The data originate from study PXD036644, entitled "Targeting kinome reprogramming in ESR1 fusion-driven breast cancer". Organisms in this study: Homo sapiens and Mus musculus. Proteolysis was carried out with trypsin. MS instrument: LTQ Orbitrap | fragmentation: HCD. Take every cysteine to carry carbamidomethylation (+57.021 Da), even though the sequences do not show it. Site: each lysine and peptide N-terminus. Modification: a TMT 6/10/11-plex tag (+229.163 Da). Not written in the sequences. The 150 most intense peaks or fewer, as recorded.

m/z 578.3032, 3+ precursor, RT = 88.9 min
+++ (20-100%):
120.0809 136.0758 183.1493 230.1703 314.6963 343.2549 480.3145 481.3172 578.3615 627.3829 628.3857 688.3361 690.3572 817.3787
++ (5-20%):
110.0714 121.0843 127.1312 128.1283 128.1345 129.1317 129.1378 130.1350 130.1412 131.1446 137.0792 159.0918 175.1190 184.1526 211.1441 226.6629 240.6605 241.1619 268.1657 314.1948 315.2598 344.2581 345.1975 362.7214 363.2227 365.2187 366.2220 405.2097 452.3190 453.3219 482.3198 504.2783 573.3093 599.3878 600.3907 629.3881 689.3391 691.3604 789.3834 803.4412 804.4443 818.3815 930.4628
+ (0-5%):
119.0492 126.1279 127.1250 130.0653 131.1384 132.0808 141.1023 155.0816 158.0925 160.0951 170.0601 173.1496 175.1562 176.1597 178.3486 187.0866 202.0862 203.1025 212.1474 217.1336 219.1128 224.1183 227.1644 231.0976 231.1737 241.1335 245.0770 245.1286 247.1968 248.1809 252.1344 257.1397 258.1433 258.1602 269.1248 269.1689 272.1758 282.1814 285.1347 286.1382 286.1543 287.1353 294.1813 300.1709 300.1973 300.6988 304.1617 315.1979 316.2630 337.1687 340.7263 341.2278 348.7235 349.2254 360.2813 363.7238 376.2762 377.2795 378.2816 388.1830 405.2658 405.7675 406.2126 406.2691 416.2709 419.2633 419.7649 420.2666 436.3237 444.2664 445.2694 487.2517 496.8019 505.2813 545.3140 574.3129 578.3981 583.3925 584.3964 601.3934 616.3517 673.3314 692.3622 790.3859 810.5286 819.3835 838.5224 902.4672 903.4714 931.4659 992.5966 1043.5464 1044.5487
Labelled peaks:
126.1279  reporter
127.1250  reporter
127.1312  reporter
128.1283  reporter
128.1345  reporter
129.1317  reporter
129.1378  reporter
130.1350  reporter
130.1412  reporter
131.1384  reporter
131.1446  reporter
158.0925  y1-NH3
159.0918  Imm-W
160.0951  Imm-W iso1
175.1190  y1
230.1703  intact tag
231.1737  intact tag iso1
286.1543  y2-H2O
287.1353  y2-NH3
304.1617  y2
337.1687  y5-NH3²⁺
345.1975  b1
388.1830  y3-NH3
405.2097  y3
406.2126  y3 iso1
416.2709  a2
444.2664  b2
445.2694  b2 iso1
487.2517  y4-NH3
504.2783  y4
505.2813  y4 iso1
545.3140  a3
573.3093  b3
574.3129  b3 iso1
673.3314  y5-NH3
688.3361  b4
689.3391  b4 iso1
690.3572  y5
691.3604  y5 iso1
692.3622  y5 iso2
789.3834  a5
790.3859  a5 iso1
803.4412  y6
804.4443  y6 iso1
817.3787  b5
818.3815  b5 iso1
819.3835  b5 iso2
902.4672  a6
903.4714  a6 iso1
930.4628  b6
931.4659  b6 iso1
1043.5464  b7
1044.5487  b7 iso1
Peptide call: DVEDEILWVTER
Confidence: confident, 99%
Other possibilities: n/a
Modified residues: only the fixed ones
Molecular formula: C74[13C]4H122N17[15N]O26
Theoretical neutral mass: 1731.8882 Da
Error: -0.3 ppm
Share of listed intensity explained: 29%
Neutral mass: 1731.888 Da